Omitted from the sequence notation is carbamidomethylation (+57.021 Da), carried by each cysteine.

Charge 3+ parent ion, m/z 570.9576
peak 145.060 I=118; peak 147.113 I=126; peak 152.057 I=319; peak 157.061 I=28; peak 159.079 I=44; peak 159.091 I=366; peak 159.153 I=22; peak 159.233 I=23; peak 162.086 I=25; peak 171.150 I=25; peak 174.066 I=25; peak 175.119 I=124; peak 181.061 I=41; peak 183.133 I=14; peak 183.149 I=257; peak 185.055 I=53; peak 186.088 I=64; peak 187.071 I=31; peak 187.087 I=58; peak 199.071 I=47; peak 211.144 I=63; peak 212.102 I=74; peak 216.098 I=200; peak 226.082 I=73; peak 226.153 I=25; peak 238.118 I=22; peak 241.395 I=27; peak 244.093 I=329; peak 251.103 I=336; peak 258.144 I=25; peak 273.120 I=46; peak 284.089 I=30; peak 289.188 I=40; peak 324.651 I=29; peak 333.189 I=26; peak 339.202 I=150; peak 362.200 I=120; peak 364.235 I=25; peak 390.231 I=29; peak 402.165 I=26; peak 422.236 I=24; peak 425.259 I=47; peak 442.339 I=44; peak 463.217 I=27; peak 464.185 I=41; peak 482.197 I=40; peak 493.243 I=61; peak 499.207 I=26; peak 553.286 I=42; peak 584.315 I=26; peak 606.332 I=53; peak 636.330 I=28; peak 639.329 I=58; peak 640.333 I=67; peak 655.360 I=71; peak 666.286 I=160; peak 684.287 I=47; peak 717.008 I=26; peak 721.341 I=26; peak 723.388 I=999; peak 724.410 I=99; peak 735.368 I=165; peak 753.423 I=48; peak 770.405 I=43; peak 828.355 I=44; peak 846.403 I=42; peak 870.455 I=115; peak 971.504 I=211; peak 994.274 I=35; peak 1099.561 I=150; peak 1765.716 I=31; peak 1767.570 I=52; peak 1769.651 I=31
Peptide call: NEGTPIQTFPNSLHR
Certainty: 99%
Other possibilities: n/a
Modified residues: none | Calculated mass: 1709.8485 Da | Share of listed intensity explained: 49% | Cleavages seen: 9 of 14 | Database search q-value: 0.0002 | Protein match: Cyclin-dependent kinase 8 (cdk-8, P90866) | Position in protein: 294-308 | Taxon: Caenorhabditis elegans | Observed mass: 1709.851 Da
Peaks accounted for:
175.119 y1
183.149 int(PI-CO)
187.071 int(EG)
211.144 int(PI)
212.102 int(PN)
216.098 a2
226.082 b2-H2O
244.093 b2
273.120 a3
284.089 b3-NH3
339.202 int(PIQ)
362.200 y6^2
402.165 b4
425.259 y3
482.197 b5-NH3
499.207 b5
655.360 y11^2
723.388 y6
870.455 y7
971.504 y8
1099.561 y9

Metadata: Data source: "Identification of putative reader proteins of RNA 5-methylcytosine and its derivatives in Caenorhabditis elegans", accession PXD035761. Source species: Caenorhabditis elegans. Sample details: material: whole worm lysate, RNA bait pulldown; time: gravid adult; medium: NGM plates with E. coli HB101. Digestion protease: trypsin. What were the spectra measured on? Q Exactive. The software merged each recognised isotope cluster into one peak at charge 1.